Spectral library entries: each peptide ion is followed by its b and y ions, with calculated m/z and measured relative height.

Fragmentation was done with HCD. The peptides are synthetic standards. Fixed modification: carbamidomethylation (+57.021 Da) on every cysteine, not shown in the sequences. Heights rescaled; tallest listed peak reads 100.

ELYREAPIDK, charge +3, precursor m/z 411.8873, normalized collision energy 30
{147.113, 34} = y1
{236.642, 44} = y4++
{243.134, 2} = b2
{262.140, 100} = y2
{272.160, 1} = y5++
{281.653, 1} = b4++
{375.224, 29} = y3
{414.732, 21} = y7++
{430.219, 1} = b7++
{472.277, 93} = y4
{496.264, 38} = y8++
{543.314, 4} = y5
{552.806, 7} = y9++
{562.298, 1} = b4
{672.356, 2} = y6
{691.341, 2} = b5
{762.378, 2} = b6

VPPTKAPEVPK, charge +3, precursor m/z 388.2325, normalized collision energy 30
{147.113, 14} = y1
{197.128, 22} = b2
{244.166, 100} = y2
{285.168, 26} = y5++
{320.687, 2} = y6++
{343.234, 12} = y3
{384.734, 7} = y7++
{410.732, 13} = b8++
{435.258, 14} = y8++
{472.277, 4} = y4
{483.785, 84} = y9++
{532.311, 27} = y10++
{569.329, 38} = y5
{594.361, 1} = b6
{640.366, 28} = y6
{768.461, 23} = y7
{820.456, 17} = b8
{869.509, 20} = y8
{966.562, 4} = y9

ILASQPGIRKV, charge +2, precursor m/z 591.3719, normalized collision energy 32
{227.175, 37} = b2
{298.213, 11} = b3
{335.224, 4} = y6++
{385.245, 2} = b4
{402.282, 5} = y3
{442.769, 5} = y8++
{478.288, 12} = y9++
{513.303, 2} = b5
{515.366, 1} = y4
{534.830, 9} = y10++
{572.388, 4} = y5
{669.441, 100} = y6
{797.499, 13} = y7
{884.531, 31} = y8
{955.568, 71} = y9
{1068.652, 12} = y10

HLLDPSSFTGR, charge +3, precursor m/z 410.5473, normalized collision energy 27
{175.119, 28} = y1
{232.140, 12} = y2
{240.632, 5} = y4++
{251.150, 22} = b2
{288.661, 4} = b5++
{333.188, 47} = y3
{364.234, 8} = b3
{479.261, 100} = b4
{480.257, 61} = y4
{567.289, 63} = y5
{654.321, 14} = y6

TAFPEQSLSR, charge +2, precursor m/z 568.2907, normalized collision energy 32
{173.092, 25} = b2
{175.119, 3} = y1
{262.151, 2} = y2
{320.160, 4} = b3
{375.235, 2} = y3
{408.714, 58} = y7++
{462.267, 7} = y4
{482.248, 23} = y8++
{590.326, 17} = y5
{719.368, 17} = y6
{816.421, 100} = y7
{963.489, 15} = y8
{1034.526, 1} = y9

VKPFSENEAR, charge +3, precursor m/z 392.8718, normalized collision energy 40
{175.119, 100} = y1
{228.171, 3} = b2
{245.124, 31} = y4++
{246.156, 89} = y2
{375.199, 27} = y3
{489.242, 45} = y4
{618.284, 13} = y5
{705.316, 25} = y6
{852.385, 25} = y7
{949.437, 10} = y8

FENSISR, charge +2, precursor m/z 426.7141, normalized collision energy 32
{175.119, 12} = y1
{262.151, 15} = y2
{277.118, 18} = b2
{288.659, 1} = y5++
{375.235, 8} = y3
{391.161, 1} = b3
{462.267, 22} = y4
{478.193, 1} = b4
{576.310, 100} = y5
{591.277, 1} = b5
{705.353, 36} = y6